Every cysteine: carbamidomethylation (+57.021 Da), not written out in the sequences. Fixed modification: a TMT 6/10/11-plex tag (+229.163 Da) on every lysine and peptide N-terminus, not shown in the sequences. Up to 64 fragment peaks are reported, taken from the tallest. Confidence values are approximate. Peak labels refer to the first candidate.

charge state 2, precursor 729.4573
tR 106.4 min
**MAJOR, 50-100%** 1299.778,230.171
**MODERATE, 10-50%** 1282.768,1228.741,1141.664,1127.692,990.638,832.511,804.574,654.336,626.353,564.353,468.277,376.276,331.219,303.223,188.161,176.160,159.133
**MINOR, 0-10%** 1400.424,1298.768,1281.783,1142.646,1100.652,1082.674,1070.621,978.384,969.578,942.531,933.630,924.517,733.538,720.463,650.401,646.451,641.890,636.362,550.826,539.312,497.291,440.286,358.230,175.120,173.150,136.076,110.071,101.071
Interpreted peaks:
- imm. H, 110.071
- intact tag, 230.171
- a1+, 303.223
- b1+, 331.219
- y1+, 376.276
- a2+, 440.286
- b2+, 468.277
- y6++, 564.353
- b4+, 654.336
- precursor-H2O++, 720.463
- y2+, 733.538
- y3+, 804.574
- y4+, 933.630
- y5+, 990.638
- y6+, 1127.692
Sequences that fit:
1. THGEAKK [confident, 99%]
Modifications: only the fixed ones; Calculated mass: 1456.8970 Da; Explained intensity: 43%; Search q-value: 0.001; Source protein: Nucleolin (Ncl, P09405); Species: Mus musculus; Precursor neutral mass: 1456.900 Da; Stretches of unproven order: none

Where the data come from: Sample source (organism): Mus musculus. Sample details: strain: C3H/10T1/2; material: cell lysate; extract: 4xS1m aptamer RNA pulldown, RNase A eluate. The digesting enzyme was trypsin. Instrument: LTQ Orbitrap Elite, HCD.